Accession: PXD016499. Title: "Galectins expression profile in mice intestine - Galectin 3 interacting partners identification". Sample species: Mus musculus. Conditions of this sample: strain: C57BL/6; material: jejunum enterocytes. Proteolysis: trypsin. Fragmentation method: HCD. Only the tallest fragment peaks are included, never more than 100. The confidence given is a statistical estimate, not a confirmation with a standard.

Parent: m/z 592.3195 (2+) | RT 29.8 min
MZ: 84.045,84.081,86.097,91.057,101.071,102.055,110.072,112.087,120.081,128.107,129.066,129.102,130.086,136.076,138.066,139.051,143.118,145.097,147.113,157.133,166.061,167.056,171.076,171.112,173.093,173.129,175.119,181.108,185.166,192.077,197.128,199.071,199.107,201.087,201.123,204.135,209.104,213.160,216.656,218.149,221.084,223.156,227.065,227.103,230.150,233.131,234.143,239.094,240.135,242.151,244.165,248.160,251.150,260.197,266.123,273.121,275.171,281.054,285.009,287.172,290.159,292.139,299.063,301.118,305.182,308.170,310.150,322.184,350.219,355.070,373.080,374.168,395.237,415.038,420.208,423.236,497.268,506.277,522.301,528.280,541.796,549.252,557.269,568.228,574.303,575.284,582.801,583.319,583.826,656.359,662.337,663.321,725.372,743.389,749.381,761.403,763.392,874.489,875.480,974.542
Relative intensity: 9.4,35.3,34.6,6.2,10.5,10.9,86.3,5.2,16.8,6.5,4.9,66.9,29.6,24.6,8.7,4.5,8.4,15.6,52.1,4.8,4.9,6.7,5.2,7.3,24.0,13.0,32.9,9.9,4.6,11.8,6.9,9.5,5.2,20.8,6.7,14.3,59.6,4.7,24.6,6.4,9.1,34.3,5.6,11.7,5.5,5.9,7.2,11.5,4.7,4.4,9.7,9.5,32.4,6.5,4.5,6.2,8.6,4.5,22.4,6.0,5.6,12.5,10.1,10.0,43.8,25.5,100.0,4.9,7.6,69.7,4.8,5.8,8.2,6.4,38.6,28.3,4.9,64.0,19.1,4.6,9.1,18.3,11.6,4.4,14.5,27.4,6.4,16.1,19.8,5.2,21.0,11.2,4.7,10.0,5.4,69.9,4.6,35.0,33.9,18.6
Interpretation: TAHIVLEDGTK
Match probability: 99%
Modified residues: none; Formula: C51H86N14O18; Precursor mass error: -0.0 ppm; Intensity explained: 61%; Species: Mus musculus; Neutral mass: 1182.624 Da; Residues the ladder does not order: none
Assigned peaks: {"84.045": "E-H2O immonium", "84.081": "K-NH3 immonium", "86.097": "L/I immonium", "102.055": "E immonium", "110.072": "H immonium", "129.102": "y1-H2O+", "130.086": "y1-NH3+", "145.097": "a2+", "147.113": "y1+", "173.093": "b2+", "181.108": "int. AH-CO", "185.166": "int. IV-CO", "209.104": "int. AH", "213.160": "int. IV", "223.156": "int. HI-CO", "230.150": "y2-H2O+", "248.160": "y2+", "251.150": "int. HI", "266.123": "y5-H2O++", "287.172": "y3-H2O+", "292.139": "b3-H2O+", "305.182": "y3+", "310.150": "b3+", "350.219": "int. HIV", "395.237": "a4+", "420.208": "y4+", "423.236": "b4+", "497.268": "y9-H2O++", "506.277": "y9++", "522.301": "b5+", "541.796": "y10++", "549.252": "y5+", "583.319": "p-H2O++", "583.826": "p-H2O++ M+1", "662.337": "y6+", "743.389": "y7-H2O+", "761.403": "y7+", "874.489": "y8+"}